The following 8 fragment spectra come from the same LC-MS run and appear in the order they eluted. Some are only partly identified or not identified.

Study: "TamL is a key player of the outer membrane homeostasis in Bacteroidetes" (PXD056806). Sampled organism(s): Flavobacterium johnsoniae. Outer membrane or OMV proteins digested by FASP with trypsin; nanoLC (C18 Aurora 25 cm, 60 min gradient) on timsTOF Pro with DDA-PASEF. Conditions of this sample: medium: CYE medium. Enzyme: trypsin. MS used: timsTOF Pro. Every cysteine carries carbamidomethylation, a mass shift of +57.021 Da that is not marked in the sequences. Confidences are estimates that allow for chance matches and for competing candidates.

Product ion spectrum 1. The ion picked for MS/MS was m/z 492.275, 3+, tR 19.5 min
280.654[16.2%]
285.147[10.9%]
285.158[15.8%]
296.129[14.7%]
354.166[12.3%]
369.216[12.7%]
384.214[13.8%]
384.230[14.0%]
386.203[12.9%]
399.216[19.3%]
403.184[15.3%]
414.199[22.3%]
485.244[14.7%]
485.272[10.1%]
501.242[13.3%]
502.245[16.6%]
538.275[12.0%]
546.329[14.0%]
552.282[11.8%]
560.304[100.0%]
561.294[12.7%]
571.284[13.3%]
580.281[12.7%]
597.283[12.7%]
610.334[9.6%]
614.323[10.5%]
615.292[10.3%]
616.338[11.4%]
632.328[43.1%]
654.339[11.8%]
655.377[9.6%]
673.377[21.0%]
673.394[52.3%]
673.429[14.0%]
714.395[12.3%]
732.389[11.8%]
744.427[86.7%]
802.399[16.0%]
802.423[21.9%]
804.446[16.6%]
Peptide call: unassigned

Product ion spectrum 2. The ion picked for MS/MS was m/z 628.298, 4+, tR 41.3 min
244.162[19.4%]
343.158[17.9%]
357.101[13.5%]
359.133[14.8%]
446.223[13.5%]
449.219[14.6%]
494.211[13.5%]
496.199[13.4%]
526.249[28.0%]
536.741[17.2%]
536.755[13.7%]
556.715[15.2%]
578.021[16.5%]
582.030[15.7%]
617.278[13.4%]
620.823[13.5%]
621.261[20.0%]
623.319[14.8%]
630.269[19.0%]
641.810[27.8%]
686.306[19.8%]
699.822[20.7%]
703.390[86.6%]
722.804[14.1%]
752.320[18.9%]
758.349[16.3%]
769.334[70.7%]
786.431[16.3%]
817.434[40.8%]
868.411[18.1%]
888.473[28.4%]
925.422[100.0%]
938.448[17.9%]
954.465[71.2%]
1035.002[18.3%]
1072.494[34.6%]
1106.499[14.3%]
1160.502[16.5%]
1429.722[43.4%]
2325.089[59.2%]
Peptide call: no peptide assigned

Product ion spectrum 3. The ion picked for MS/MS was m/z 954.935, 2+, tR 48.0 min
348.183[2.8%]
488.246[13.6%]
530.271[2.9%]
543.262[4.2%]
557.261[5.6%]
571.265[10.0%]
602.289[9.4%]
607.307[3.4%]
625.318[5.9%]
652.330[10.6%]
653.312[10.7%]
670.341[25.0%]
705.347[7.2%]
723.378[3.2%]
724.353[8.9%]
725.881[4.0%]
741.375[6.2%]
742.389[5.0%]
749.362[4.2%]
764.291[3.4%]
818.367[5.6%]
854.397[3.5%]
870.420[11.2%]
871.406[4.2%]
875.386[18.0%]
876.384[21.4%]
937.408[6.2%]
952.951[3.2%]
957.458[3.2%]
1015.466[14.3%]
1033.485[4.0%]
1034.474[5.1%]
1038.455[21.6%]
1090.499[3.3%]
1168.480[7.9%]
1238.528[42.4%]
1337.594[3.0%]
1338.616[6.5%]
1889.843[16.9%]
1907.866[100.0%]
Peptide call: unknown
Some peaks fit a peptide that may have been co-isolated: ELVDNVAEYGDTNPDTR (2+, m/z 954.43): 488.25 [y4] | 602.29 [y5] | 670.34 [b6] | 741.38 [b7] | 818.37 [y7] | 870.42 [b8] | 875.39 [y8] | 1033.49 [b9] | 1038.46 [y9] | 1090.50 [b10] | 1238.53 [y11] | 1337.59 [y12]

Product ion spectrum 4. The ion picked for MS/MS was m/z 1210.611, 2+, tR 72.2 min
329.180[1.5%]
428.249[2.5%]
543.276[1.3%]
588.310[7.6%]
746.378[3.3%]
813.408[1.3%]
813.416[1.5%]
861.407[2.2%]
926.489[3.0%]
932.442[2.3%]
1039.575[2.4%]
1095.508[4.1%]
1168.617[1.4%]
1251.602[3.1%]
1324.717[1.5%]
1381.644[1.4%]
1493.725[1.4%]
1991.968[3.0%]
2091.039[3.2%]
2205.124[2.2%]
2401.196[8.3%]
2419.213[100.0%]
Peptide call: unknown
Some peaks fit a peptide that may have been co-isolated: NTLVNGGGVILEGVYADGTPNTTR (2+, m/z 1209.61): 329.18 [b3] | 428.25 [b4] | 588.31 [y5] | 746.38 [y7] | 861.41 [y8] | 932.44 [y9] | 1095.51 [y10] | 1251.60 [y12] | 1493.73 [y14]

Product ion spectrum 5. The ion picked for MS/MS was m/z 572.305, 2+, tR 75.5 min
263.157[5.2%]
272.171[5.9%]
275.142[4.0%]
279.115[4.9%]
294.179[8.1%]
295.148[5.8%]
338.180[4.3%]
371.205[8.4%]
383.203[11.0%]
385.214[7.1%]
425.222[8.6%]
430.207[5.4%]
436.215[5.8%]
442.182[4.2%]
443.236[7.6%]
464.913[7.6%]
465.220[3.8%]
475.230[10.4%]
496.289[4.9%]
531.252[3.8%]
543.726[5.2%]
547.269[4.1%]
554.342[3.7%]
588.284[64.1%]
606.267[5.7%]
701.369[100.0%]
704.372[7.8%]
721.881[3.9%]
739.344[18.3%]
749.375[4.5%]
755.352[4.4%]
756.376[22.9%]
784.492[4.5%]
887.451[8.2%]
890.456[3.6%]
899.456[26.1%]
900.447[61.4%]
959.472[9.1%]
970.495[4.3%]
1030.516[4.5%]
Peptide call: unidentified

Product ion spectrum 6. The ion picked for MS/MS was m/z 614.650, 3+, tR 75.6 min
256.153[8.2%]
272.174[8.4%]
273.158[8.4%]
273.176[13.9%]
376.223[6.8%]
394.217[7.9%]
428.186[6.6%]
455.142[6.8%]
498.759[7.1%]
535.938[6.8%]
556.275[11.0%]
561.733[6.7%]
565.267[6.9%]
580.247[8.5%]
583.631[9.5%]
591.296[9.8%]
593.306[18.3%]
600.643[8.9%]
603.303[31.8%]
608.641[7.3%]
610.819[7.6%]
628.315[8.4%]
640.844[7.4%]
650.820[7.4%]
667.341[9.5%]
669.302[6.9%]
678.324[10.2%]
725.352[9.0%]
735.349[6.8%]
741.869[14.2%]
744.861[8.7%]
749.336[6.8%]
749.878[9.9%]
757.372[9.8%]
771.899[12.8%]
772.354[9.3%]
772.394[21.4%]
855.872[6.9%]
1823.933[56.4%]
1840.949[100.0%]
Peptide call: not identified

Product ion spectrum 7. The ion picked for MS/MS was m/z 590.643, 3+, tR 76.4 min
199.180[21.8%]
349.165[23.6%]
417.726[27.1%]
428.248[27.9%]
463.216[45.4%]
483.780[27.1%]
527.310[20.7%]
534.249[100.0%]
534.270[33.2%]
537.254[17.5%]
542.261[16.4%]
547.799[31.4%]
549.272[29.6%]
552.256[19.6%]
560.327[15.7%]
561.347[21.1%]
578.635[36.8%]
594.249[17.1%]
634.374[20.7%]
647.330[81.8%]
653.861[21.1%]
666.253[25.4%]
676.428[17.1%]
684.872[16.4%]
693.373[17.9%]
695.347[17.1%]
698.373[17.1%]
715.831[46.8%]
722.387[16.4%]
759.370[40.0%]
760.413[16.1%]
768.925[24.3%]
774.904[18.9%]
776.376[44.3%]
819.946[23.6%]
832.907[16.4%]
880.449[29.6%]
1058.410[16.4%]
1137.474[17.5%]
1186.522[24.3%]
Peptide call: IIIPFYDFDDDRIK
P(correct): 0.50
Competing matches: MKYLSEYRNPELVK (prob. 0.10)
More than one peptide fits the precursor and some of the fragments.
Peak assignments for the first candidate: 1186.52 [y9] | 715.83 [y11²⁺] | 199.18 [a2]

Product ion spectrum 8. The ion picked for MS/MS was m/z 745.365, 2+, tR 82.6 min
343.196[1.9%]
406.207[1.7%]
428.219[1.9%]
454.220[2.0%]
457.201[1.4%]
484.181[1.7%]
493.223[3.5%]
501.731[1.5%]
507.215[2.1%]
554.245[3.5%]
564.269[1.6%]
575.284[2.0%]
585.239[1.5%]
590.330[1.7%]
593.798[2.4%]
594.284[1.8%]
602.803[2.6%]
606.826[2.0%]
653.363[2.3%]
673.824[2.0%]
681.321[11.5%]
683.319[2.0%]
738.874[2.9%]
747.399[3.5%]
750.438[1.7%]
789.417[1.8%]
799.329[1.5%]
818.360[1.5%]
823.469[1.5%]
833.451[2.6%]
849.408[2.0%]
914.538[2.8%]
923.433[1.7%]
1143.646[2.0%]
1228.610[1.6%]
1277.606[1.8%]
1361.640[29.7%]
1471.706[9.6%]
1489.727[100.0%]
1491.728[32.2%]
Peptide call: none found